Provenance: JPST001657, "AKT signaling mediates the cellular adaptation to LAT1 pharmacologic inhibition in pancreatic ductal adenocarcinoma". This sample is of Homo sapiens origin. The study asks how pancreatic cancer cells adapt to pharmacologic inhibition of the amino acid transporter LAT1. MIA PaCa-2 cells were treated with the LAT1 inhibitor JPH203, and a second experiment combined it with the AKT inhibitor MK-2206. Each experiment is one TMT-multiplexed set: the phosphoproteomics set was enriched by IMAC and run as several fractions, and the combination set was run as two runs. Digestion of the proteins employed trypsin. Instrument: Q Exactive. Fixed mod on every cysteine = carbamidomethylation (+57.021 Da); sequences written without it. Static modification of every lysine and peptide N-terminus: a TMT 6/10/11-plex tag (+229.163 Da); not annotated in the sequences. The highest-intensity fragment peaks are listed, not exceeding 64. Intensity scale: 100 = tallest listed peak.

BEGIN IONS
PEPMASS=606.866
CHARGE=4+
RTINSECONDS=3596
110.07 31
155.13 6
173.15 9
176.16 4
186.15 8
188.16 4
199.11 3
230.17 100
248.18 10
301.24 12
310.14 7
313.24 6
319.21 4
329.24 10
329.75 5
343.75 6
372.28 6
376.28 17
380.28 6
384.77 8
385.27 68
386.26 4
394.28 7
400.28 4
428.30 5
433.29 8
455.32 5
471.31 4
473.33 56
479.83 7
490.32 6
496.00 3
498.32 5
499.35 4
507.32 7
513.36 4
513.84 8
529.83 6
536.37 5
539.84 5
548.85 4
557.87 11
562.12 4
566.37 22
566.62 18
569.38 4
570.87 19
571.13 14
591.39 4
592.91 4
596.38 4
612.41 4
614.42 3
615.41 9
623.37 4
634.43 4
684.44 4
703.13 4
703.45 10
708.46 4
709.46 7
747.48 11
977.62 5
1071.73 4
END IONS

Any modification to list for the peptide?
Yep: phosphorylation on T3 and oxidation on M6.

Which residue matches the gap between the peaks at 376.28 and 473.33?
The spacing comes out at 97.05. That corresponds to proline (P), residue mass 97.05.

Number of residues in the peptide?
Residues: 12.

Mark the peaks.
{"tag ion": 230.17, "a1": 301.24, "b1": 329.24, "b2 2+": 343.75, "y1": 376.28, "b3-H3PO4 2+": 385.27, "y2-H2O": 455.32, "y4-NH3 2+": 471.31, "y2": 473.33, "y4 2+": 479.83, "b5-H3PO4 2+": 498.32, "y5 2+": 536.37, "y6 2+": 592.91, "y5": 1071.73}

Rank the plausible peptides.
VKT(ph)PEM(ox)IIQKPK
How sure: very high, 99%